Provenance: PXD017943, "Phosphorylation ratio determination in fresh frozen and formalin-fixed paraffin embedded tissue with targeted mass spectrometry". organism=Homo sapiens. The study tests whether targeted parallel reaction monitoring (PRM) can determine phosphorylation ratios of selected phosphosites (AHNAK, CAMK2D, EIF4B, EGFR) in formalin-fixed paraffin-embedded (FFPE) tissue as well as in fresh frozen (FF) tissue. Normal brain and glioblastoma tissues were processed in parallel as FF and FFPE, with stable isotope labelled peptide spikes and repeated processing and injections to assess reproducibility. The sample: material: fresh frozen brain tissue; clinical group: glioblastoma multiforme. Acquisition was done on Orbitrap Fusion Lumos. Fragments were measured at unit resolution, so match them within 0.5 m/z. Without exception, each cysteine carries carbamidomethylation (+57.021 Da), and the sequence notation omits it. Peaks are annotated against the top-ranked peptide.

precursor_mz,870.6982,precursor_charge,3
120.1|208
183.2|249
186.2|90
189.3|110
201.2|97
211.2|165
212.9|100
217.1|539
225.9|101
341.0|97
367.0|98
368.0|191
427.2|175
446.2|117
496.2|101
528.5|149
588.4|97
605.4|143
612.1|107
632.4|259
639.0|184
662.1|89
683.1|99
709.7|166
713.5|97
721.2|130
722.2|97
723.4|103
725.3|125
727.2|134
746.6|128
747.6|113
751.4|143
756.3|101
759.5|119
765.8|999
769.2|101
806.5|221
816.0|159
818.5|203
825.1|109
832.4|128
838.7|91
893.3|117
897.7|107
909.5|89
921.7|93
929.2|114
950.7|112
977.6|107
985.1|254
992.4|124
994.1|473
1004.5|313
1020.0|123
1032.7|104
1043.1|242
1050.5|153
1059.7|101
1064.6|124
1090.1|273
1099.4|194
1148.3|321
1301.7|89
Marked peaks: [(632.4, "y5"), (818.5, "y7 +AD"), (1004.5, "y8 +W"), (1301.7, "y10 +CH"), (751.4, "y12++ +AE"), (816.0, "y13++ +E"), (1043.1, "y17++"), (1148.3, "y19++ +PL"), (765.8, "y19+++"), (217.1, "b2 +TD"), (950.7, "y16-H3PO4++"), (994.1, "y17-H3PO4++"), (1050.5, "y18-H3PO4++"), (189.3, "a2"), (1099.4, "y18++ or y19-H3PO4++")]
ID: TDVPLSS(+79.97)AEEAECHWADTELNR
Probability correct: 75%
Could also be: TDVPLS(+79.97)SAEEAECHWADTELNR (25%)
These differ only in where the modification sits.
From protein: Protein O-linked-mannose beta-1,2-N-acetylglucosaminyltransferase 1 (POMGNT1, Q8WZA1)
Taxon: Homo sapiens